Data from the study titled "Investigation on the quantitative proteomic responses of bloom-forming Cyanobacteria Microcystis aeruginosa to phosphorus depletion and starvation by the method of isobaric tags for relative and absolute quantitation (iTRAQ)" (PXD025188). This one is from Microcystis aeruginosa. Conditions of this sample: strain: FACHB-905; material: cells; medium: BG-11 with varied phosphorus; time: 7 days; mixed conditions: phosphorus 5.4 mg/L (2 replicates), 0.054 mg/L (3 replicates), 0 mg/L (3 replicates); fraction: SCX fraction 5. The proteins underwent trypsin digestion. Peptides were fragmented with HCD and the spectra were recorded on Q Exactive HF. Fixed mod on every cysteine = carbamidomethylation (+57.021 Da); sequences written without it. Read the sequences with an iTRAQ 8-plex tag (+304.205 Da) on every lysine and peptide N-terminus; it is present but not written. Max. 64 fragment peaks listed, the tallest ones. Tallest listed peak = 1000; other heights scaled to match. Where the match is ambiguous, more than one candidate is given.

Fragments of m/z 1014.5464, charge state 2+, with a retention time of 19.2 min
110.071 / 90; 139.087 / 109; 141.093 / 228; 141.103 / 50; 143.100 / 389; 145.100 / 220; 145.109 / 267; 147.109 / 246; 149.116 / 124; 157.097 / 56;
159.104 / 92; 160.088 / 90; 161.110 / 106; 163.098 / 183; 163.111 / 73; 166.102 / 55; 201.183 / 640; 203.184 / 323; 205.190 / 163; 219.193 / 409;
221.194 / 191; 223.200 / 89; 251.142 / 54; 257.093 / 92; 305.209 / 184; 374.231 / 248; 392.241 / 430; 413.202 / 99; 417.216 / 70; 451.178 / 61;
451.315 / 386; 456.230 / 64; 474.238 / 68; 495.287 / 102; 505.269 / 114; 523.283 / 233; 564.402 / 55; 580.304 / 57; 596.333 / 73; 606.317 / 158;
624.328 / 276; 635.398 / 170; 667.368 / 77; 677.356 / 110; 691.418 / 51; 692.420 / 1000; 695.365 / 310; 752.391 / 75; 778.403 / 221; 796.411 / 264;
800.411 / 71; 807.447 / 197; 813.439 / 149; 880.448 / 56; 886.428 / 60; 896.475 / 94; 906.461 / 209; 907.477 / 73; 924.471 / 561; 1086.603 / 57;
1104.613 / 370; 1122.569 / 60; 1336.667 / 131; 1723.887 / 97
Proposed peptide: SMTATQPTVDGPSK
ID confidence: 0.99
Mods: only the fixed ones
Error: -1.8 ppm
Matched intensity: 51%
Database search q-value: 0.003
Species: Microcystis aeruginosa
Termini: one end was not made by the enzyme
Interpreted peaks: y4 692.420; b6 924.471; b1 392.241; y1 451.315; y8 1104.613; b4 695.365; b3 624.328; b5 796.411; b2 523.283; b5-18 778.403; b6-18 906.461; y5 807.447; intact tag 305.209; y3 635.398; b3-18 606.317; b10 1336.667; b2-18 505.269; b4-18 677.356; a2 495.287; internal-PTVD 413.202; a6 896.475; y10^2+ 667.368; a3 596.333; b8 1122.569; y8-18 1086.603